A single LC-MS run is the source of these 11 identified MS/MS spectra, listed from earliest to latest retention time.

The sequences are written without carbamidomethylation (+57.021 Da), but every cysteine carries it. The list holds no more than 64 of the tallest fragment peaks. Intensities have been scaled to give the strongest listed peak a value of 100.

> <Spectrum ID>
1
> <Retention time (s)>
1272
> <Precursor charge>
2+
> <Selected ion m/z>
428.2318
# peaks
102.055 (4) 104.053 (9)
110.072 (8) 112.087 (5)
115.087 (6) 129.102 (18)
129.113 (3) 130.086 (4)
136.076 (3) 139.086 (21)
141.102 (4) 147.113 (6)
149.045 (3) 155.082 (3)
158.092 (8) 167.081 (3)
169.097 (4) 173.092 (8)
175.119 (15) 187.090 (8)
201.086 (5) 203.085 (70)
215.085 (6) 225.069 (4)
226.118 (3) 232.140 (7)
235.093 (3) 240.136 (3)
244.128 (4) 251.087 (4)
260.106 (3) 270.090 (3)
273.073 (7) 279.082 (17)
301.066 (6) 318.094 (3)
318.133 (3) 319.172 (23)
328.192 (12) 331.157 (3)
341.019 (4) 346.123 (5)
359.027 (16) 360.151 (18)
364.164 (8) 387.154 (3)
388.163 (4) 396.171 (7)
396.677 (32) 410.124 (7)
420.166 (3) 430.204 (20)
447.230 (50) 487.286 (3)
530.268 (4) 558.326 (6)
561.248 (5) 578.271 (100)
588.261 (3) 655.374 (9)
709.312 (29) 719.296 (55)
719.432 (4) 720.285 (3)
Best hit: AEPAAATPK
Reliability: 90%
Could also be: none in contention
Molecular formula: C37H62N10O13 | Protein match: SAYSvFN domain-containing protein 1 (Saysd1, Q8K190) | Position in protein: 35-43 | Species: Mus musculus | Neutral mass: 854.449 Da
Peak identities: 102.055 is imm(E); 129.102 is y1-H2O; 130.086 is y1-NH3; 147.113 is y1; 173.092 is a2; 201.086 is b2; 328.192 is y7^2; 487.286 is y5; 558.326 is y6; 655.374 is y7
Looks chimeric with: M[+15.9949]MMQSGR (2+, m/z 428.68): 175.119 is y1; 232.140 is y2; 279.082 is b2; 319.172 is y3; 410.124 is b3; 447.230 is y4; 578.271 is y5; 709.312 is y6

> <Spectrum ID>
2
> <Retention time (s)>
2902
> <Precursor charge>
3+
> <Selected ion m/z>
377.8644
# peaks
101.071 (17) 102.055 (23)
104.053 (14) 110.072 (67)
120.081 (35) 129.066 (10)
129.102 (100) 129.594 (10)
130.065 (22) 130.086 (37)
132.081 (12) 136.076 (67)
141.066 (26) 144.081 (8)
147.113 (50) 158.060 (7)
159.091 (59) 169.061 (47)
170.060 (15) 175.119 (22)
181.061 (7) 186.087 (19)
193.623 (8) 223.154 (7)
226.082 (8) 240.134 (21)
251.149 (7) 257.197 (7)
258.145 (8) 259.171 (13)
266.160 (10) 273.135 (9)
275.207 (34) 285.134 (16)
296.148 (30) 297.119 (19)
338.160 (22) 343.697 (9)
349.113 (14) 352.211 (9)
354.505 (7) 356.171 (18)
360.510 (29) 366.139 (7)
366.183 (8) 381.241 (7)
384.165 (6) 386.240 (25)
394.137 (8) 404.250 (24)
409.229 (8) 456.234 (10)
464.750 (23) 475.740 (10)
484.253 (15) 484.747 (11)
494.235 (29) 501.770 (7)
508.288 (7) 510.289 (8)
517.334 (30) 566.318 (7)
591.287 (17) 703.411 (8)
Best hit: EGQNWLEKK
Reliability: 99%
Could also be: none in contention
Molecular formula: C50H78N14O16 | Protein match: Signal peptidase complex catalytic subunit SEC11C (Sec11c, Q9D8V7) | Position in protein: 140-148 | Species: Mus musculus | Neutral mass: 1130.571 Da
Peak identities: 101.071 is imm(Q); 102.055 is a1; 129.102 is y1-H2O; 129.594 is y2-NH3^2; 130.086 is y1-NH3; 147.113 is y1; 159.091 is imm(W); 169.061 is b2-H2O; 193.623 is y3-H2O^2; 257.197 is y2-H2O; 259.171 is y4^2; 275.207 is y2; 297.119 is b3-H2O; 343.697 is y5-NH3^2; 352.211 is y5^2; 386.240 is y3-H2O; 404.250 is y3; 409.229 is y6^2; 464.750 is y7-NH3^2; 501.770 is y8^2; 517.334 is y4; 703.411 is y5

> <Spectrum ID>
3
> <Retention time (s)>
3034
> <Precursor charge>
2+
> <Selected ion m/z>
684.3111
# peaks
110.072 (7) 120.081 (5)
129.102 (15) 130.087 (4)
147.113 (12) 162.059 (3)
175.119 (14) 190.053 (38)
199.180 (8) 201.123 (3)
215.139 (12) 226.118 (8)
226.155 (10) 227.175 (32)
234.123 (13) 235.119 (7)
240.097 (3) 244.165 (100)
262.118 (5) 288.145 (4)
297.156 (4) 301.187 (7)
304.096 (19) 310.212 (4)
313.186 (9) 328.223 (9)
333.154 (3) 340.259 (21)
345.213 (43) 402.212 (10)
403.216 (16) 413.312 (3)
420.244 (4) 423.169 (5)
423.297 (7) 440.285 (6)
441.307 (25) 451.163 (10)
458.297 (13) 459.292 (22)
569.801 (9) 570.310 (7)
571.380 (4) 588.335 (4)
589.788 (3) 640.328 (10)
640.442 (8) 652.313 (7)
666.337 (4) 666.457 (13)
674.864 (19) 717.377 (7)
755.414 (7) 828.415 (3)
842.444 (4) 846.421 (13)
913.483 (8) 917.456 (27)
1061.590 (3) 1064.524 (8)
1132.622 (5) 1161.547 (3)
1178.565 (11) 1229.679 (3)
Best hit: [+42.0106]-M[+15.9949]NFAEEEPSKK
Reliability: 99%
Could also be: none in contention
Molecular formula: C58H90N14O22S | Protein match: Glutamyl aminopeptidase (Enpep, P16406) | Position in protein: 1-11 | Species: Mus musculus | Neutral mass: 1366.608 Da
Peak identities: 120.081 is imm(F); 129.102 is y1-H2O; 130.087 is y1-NH3; 147.113 is y1; 162.059 is a1; 190.053 is b1; 240.097 is b2-CH4SO; 304.096 is b2; 313.186 is PSK internal; 333.154 is NFA internal; 345.213 is y3-NH3; 423.169 is a3; 451.163 is b3; 459.292 is y4; 588.335 is y5; 589.788 is y10^2; 652.313 is parent-CH4SO^2; 717.377 is y6; 828.415 is y7-H2O; 846.421 is y7; 917.456 is y8; 1064.524 is y9; 1161.547 is y10-NH3; 1178.565 is y10

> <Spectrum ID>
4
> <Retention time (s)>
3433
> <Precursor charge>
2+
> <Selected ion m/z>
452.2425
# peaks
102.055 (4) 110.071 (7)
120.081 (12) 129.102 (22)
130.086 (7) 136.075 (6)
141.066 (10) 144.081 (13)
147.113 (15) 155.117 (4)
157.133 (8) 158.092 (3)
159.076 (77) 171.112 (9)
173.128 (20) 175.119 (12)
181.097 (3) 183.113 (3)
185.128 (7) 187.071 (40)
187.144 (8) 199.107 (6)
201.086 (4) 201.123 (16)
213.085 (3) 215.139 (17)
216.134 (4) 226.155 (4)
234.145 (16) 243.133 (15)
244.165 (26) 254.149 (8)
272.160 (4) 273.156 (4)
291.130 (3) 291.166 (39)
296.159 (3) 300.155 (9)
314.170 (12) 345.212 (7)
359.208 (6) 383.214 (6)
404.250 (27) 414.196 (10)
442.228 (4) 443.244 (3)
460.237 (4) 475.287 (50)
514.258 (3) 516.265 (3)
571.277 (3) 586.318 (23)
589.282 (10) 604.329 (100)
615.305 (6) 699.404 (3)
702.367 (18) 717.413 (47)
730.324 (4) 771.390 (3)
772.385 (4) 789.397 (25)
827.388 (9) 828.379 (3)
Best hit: DAIEALGSK
Reliability: 99%
Could also be: none in contention
Molecular formula: C38H66N10O15 | Protein match: Protein FAM3B (Fam3b, Q9D309) | Position in protein: 169-177 | Species: Mus musculus | Neutral mass: 902.470 Da
Peak identities: 102.055 is imm(E); 129.102 is y1-H2O; 130.086 is y1-NH3; 147.113 is y1; 157.133 is AI-CO internal; 159.076 is a2; 171.112 is LG internal; 185.128 is AI internal; 187.071 is b2; 201.086 is EA internal; 215.139 is IE-CO internal; 216.134 is y2-H2O; 234.145 is y2; 243.133 is IE internal; 272.160 is a3; 273.156 is y3-H2O; 291.166 is y3; 296.159 is AIE-H2O internal; 300.155 is b3; 314.170 is AIE internal; 359.208 is y7^2; 404.250 is y4; 475.287 is y5; 586.318 is y6-H2O; 604.329 is y6; 699.404 is y7-H2O; 717.413 is y7

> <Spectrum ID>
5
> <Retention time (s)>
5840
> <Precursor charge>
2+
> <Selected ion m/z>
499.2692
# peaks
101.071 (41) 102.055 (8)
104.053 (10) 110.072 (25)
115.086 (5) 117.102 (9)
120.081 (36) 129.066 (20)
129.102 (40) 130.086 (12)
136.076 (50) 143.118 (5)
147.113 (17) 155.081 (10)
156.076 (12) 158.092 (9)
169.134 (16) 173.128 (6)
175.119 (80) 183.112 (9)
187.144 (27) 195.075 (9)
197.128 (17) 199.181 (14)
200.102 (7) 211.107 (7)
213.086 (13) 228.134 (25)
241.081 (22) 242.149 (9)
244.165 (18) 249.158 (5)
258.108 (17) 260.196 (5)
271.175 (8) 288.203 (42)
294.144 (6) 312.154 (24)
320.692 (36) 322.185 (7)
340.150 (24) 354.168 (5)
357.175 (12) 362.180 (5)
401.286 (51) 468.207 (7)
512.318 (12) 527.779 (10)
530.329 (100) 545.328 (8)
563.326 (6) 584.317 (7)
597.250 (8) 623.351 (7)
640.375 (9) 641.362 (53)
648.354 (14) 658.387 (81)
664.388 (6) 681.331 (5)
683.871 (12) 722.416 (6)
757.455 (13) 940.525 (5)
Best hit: [-17.0265]-QEVQELLR
Reliability: 99%
Could also be: none in contention
Molecular formula: C43H72N12O15 | Neutral mass: 996.524 Da
Peak identities: 101.071 is imm(Q); 102.055 is imm(E); 158.092 is y1-NH3; 175.119 is y1; 213.086 is a2; 228.134 is VQ internal; 241.081 is b2; 258.108 is QE internal; 271.175 is y2-NH3; 288.203 is y2; 312.154 is a3; 320.692 is y5-H2O^2; 340.150 is b3; 357.175 is EVQ internal; 401.286 is y3; 468.207 is b4; 512.318 is y4-H2O; 530.329 is y4; 597.250 is b5; 640.375 is y5-H2O; 641.362 is y5-NH3; 658.387 is y5; 757.455 is y6

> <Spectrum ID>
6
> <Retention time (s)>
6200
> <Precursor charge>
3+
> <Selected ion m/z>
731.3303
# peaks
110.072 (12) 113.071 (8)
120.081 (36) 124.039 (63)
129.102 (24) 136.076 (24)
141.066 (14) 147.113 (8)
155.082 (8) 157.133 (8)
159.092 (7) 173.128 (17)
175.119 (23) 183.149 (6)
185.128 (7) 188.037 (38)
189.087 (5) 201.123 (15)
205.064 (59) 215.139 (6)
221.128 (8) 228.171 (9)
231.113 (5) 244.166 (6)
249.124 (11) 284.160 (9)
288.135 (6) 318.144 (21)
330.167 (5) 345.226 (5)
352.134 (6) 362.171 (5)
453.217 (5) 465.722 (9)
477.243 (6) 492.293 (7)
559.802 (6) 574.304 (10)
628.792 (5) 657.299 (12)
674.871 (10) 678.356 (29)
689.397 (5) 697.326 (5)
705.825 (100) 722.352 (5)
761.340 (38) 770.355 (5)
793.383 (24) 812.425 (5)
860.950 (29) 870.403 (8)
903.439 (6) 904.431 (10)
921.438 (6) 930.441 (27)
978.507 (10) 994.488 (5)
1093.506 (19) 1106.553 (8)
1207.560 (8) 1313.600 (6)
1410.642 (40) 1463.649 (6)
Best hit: GM[+15.9949]FTSIEPGYYHDGEFGIR
Reliability: 99%
Could also be: none in contention
Molecular formula: C99H138N24O31S | Protein match: Xaa-Pro aminopeptidase 2 (Xpnpep2, B1AVD1) | Position in protein: 549-567 | Species: Mus musculus | Neutral mass: 2190.969 Da
Peak identities: 110.072 is imm(H); 120.081 is imm(F); 136.076 is imm(Y); 141.066 is b2-CH4SO; 155.082 is PG internal; 173.128 is SI-CO internal; 175.119 is y1; 189.087 is TS internal; 201.123 is SI internal; 205.064 is b2; 221.128 is FT-CO internal; 231.113 is FT-H2O internal; 249.124 is FT internal; 288.135 is b3-CH4SO; 318.144 is PGY internal; 330.167 is SIE internal; 345.226 is y3; 352.134 is b3; 465.722 is y8^2; 492.293 is y4; 628.792 is y10^2; 657.299 is y11^2; 678.356 is y6; 705.825 is y12^2; 761.340 is y13-H2O^2; 793.383 is y7; 870.403 is y15^2; 930.441 is y8; 1093.506 is y9; 1313.600 is y11; 1410.642 is y12

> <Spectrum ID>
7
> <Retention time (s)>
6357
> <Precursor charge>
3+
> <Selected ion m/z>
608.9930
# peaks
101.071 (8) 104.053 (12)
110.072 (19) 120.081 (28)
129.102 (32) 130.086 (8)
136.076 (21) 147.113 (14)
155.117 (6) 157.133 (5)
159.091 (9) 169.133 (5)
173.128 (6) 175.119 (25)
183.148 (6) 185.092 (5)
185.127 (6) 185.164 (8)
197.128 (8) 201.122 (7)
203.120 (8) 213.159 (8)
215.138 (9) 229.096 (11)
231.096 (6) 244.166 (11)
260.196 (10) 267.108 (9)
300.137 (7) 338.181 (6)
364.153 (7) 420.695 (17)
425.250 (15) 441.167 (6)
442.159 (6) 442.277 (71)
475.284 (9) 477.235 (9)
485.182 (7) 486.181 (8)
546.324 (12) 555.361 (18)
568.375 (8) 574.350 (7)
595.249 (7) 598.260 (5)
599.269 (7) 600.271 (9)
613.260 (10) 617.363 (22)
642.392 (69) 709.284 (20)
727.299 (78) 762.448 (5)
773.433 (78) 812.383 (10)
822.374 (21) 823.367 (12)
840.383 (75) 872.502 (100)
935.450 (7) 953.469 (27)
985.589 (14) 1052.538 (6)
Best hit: EHSSTANIIVMSLPVAR
Reliability: 99%
Could also be: none in contention
Molecular formula: C78H133N23O25S | Protein match: Solute carrier family 12 member 2 (Slc12a2, P55012) | Position in protein: 1151-1167 | Species: Mus musculus | Neutral mass: 1823.957 Da
Peak identities: 104.053 is imm(M); 110.072 is imm(H); 169.133 is PV-CO internal; 173.128 is SL-CO internal; 175.119 is y1; 185.164 is IV-CO internal; 197.128 is PV internal; 201.122 is SL internal; 213.159 is IV internal; 267.108 is b2; 364.153 is b7^2; 420.695 is b8^2; 425.250 is y4-NH3; 441.167 is b4; 442.277 is y4; 477.235 is b9^2; 555.361 is y5; 595.249 is b6-H2O; 613.260 is b6; 642.392 is y6; 709.284 is b7-H2O; 727.299 is b7; 773.433 is y7; 812.383 is a8; 822.374 is b8-H2O; 840.383 is b8; 872.502 is y8; 935.450 is b9-H2O; 953.469 is b9; 985.589 is y9; 1052.538 is b10

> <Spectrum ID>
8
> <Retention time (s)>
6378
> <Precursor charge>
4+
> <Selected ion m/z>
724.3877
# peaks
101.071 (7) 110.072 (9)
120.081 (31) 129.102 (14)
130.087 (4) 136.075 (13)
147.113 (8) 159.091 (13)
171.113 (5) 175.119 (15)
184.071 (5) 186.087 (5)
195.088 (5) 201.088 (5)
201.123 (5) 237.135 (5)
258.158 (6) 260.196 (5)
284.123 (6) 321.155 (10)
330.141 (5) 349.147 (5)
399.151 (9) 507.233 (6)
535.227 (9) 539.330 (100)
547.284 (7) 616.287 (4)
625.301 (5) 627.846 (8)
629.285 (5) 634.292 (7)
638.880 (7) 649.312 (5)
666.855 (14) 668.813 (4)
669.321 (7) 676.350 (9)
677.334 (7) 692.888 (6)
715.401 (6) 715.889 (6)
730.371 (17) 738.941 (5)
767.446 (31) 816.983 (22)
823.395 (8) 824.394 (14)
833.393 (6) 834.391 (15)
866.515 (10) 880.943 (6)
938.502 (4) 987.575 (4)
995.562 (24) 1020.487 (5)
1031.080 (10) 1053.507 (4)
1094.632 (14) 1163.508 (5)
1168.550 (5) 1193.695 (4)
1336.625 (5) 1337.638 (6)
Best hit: GSGFWVAESGGQVVGTVAARPVKDPPLGR
Reliability: 90%
Could also be: none in contention
Molecular formula: C129H204N38O38 | Protein match: N-acetyltransferase 8 (Nat8, Q9JIY7) | Position in protein: 106-134 | Species: Mus musculus | Neutral mass: 2893.522 Da
Peak identities: 101.071 is imm(Q); 120.081 is imm(F); 159.091 is imm(W); 171.113 is VA internal; 175.119 is y1; 184.071 is b3-H2O; 186.087 is GQ internal; 201.088 is AE internal; 201.123 is TV internal; 321.155 is a4; 330.141 is SGGQ internal; 349.147 is b4; 507.233 is a5; 535.227 is b5; 539.330 is y5; 616.287 is b6-H2O; 634.292 is b6; 638.880 is y12^2; 738.941 is y14^2; 767.446 is y15^2; 816.983 is y16^2; 834.391 is b8; 866.515 is y17^2; 987.575 is y20^2; 1031.080 is y21^2; 1163.508 is b12

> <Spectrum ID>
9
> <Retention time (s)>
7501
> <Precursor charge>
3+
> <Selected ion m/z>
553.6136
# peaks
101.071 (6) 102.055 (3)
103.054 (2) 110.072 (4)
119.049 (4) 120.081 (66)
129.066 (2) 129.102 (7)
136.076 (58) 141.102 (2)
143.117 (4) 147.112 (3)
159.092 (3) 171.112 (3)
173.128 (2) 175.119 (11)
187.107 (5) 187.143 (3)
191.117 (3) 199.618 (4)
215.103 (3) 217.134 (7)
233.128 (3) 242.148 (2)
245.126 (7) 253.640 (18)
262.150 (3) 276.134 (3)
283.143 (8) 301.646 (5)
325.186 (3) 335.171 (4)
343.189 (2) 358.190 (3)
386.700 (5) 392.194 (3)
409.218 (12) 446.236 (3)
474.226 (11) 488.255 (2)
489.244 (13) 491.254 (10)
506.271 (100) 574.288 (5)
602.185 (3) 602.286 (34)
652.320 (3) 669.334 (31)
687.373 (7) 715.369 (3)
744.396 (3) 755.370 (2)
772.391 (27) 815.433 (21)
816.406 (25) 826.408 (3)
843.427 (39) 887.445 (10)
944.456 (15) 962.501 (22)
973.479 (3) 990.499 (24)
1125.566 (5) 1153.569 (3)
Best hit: RWMQLGAFYPFSR
Reliability: 99%
Could also be: none in contention
Molecular formula: C79H111N21O17S | Neutral mass: 1657.819 Da
Peak identities: 101.071 is imm(Q); 120.081 is imm(F); 129.066 is GA internal; 136.076 is imm(Y); 143.117 is LG-CO internal; 159.092 is imm(W); 171.112 is LG internal; 175.119 is y1; 242.148 is QL internal; 245.126 is y2-NH3; 253.640 is y4^2; 262.150 is y2; 276.134 is GAF internal; 301.646 is b4^2; 335.171 is y5^2; 343.189 is b2; 358.190 is b5^2; 386.700 is b6^2; 392.194 is y3-NH3; 409.218 is y3; 446.236 is a3; 474.226 is b3; 488.255 is y4-H2O; 489.244 is y4-NH3; 506.271 is y4; 574.288 is a4; 602.286 is b4; 669.334 is y5; 687.373 is a5; 715.369 is b5; 744.396 is a6; 755.370 is b6-NH3; 772.391 is b6; 815.433 is a7; 816.406 is y6; 826.408 is b7-NH3; 843.427 is b7; 887.445 is y7; 944.456 is y8; 962.501 is a8; 973.479 is b8-NH3; 990.499 is b8; 1125.566 is a9; 1153.569 is b9

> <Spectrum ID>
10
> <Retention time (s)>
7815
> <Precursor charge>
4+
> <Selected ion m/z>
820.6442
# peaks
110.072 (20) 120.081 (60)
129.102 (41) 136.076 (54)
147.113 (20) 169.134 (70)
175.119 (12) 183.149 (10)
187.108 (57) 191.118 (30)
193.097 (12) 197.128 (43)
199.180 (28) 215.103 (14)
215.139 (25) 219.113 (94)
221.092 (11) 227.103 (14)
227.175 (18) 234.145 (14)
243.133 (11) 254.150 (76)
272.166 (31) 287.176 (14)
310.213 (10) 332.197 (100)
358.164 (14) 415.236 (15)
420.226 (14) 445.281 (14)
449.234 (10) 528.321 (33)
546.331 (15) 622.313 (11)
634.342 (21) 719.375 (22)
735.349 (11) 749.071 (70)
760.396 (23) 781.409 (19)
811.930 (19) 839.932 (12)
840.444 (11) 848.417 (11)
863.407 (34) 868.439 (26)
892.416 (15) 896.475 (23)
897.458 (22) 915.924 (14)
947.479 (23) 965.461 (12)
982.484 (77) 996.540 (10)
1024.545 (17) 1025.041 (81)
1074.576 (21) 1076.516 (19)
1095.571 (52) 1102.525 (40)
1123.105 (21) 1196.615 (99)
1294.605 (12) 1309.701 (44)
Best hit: GTLIGYSPEGTPLYHFMGDAFQHSSQSVPR
Reliability: 90%
Could also be: none in contention
Molecular formula: C147H215N39O45S | Protein match: Proton-coupled zinc antiporter SLC30A5 (Slc30a5, Q8R4H9) | Position in protein: 370-399 | Species: Mus musculus | Neutral mass: 3278.548 Da
Peak identities: 110.072 is imm(H); 120.081 is imm(F); 136.076 is imm(Y); 175.119 is y1; 254.150 is b3-H2O; 449.234 is y8^2; 622.313 is y11^2; 735.349 is y19^3; 760.396 is y7; 863.407 is y23^3; 892.416 is y24^3; 897.458 is y8; 915.924 is y16^2; 1076.516 is b11; 1102.525 is y19^2; 1294.605 is y23^2
Looks chimeric with: LEDVADMNYFSVNNEGEICIK (3+, m/z 820.71): 147.113 is y1; 243.133 is b2; 358.164 is b3; 420.226 is y3; 719.375 is y6; 848.417 is y7

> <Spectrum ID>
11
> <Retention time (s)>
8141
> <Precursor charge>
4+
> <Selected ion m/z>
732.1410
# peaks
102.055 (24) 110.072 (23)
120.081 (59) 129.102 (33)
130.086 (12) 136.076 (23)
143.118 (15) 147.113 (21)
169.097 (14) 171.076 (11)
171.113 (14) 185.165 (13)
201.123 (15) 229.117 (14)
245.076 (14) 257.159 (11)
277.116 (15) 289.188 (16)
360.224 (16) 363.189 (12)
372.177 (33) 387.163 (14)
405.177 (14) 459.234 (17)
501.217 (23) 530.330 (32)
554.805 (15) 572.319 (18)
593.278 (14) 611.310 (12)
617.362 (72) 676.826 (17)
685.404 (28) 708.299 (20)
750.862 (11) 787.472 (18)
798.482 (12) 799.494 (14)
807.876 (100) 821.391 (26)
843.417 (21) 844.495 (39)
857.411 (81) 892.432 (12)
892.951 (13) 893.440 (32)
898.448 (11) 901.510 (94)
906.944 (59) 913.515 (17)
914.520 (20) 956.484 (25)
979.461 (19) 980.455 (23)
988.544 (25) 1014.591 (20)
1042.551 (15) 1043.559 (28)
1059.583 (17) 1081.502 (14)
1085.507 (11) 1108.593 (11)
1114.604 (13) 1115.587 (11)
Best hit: [+42.0106]-TDLEKPSITGHMFDVVVIGGGISGLAAAK
Reliability: 99%
Could also be: none in contention
Molecular formula: C130H213N33O41S | Protein match: Amine oxidase [flavin-containing] A (Maoa, Q64133) | Position in protein: 2-30 | Species: Mus musculus | Neutral mass: 2924.535 Da
Peak identities: 102.055 is imm(E); 110.072 is imm(H); 120.081 is imm(F); 129.102 is y1-H2O; 130.086 is y1-NH3; 143.118 is IG-CO internal; 147.113 is y1; 171.113 is IG internal; 201.123 is y2-NH3; 229.117 is DL internal; 289.188 is y3; 360.224 is y4; 372.177 is b3; 501.217 is b4; 530.330 is y6; 611.310 is b11^2; 617.362 is y7; 676.826 is b12^2; 787.472 is y9; 807.876 is b14^2; 844.495 is y10; 857.411 is b15^2; 901.510 is y11; 906.944 is b16^2; 956.484 is b17^2; 1014.591 is y12

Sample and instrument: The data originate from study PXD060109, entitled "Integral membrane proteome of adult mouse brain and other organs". Origin (species): Mus musculus. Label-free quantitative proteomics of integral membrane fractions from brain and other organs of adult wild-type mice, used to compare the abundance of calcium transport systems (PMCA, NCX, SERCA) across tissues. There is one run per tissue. Recorded for this sample: genotype: wild type; material: intestine; extract: integral membrane fraction (carbonate-extracted); time: adult. Peptides were generated by digestion with trypsin.